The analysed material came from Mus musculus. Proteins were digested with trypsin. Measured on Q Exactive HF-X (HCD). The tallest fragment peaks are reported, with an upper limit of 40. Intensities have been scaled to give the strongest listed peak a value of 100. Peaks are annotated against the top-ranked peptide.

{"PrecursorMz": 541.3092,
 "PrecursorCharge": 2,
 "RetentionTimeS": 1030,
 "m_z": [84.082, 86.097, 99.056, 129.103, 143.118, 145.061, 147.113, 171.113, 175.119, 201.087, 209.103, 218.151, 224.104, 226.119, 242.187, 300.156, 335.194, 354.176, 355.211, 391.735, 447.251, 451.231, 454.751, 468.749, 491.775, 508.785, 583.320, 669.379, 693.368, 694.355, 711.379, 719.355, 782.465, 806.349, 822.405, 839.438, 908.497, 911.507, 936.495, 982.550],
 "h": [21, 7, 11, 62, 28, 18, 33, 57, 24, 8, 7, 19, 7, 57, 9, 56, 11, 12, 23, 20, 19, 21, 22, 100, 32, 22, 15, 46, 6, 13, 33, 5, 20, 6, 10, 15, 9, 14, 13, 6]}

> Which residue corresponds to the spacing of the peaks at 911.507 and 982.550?
Spacing 71.043 -> alanine (A), residue mass 71.037.

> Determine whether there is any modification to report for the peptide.
No, none to report.

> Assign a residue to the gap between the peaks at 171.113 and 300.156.
The separation is 129.043, consistent with glutamate (E) at residue mass 129.043.

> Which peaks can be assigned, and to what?
ion	m/z
y1 +R	175.12
y6	669.38
y6++	335.19
y7 +L	782.47
y7++	391.74
y8 +E	911.51
y9 +A	982.55
y9++	491.78
b2 +VA	171.11
b3 +E	300.16
y8-H2O++	447.25
a2	143.12
imm(K-NH3)	84.08
imm(L/I)	86.10

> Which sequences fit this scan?
VAELKGHTAR (prob. 0.99)
Probable co-eluting peptide: GSPQQIDHAK [z=2] - b2 145.06, y1 147.11, y2 218.15, y3 355.21, y5 583.32, y6 711.38, y7 839.44, y8 936.50